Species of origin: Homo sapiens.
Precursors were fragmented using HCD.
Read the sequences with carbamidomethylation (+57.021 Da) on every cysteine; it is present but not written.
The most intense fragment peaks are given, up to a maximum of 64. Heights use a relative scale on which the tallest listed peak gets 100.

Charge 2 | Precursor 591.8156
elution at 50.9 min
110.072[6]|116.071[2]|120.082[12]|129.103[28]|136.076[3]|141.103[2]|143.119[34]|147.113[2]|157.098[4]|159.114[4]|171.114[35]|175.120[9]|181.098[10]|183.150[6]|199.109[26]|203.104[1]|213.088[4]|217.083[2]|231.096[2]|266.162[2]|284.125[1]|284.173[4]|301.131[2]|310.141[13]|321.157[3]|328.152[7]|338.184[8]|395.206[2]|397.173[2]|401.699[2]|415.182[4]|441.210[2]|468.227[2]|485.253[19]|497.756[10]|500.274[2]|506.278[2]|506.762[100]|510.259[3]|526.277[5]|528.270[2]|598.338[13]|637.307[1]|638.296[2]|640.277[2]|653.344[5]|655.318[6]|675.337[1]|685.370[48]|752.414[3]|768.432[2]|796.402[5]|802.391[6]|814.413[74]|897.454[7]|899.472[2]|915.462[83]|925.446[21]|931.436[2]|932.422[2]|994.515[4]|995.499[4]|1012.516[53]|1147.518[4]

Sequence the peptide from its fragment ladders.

The precursor ion at m/z 591.8156 carries charge 2+, so its neutral mass is 1181.617 Da.

Stepping through the y ions from the C-terminus, beginning from water plus a proton (19.018):
y1 175.120: +156.102 = R
y2 338.184: +163.064 = Y
y3 485.253: +147.069 = F
y4 598.338: +113.085 = L/I
y5 685.370: +87.032 = S
y6 814.413: +129.043 = E
y7 915.462: +101.049 = T
y8 1012.516: +97.054 = P
From the final y ion to the whole peptide (MH+): 170.11 = perhaps A + V, or G + L/I (order unknown)

So far the sequence reads <170.11>PTESLFYR, with masses in place of the unread parts. L is written for L/I.

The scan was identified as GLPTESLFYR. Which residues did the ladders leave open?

GL accounts for the 170.11 gap (calc. 170.106).
Its calculated mass is 1181.608 Da, and the precursor gives 1181.617.

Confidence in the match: high, 99%
Fragment matches:
175.12	y1
338.18	y2
485.25	y3
598.34	y4
685.37	y5
814.41	y6
915.46	y7
1012.52	y8
506.76	y8(2+)
171.11	b2
321.16	y2-NH3
468.23	y3-NH3
796.40	y6-H2O
897.45	y7-H2O
497.76	y8-H2O(2+)
143.12	a2
181.10	int. PT-H2O
199.11	int. PT
217.08	int. ES
310.14	int. PTE-H2O
328.15	int. PTE
415.18	int. PTES
528.27	int. PTESL
675.34	int. PTESLF
120.08	imm. F
136.08	imm. Y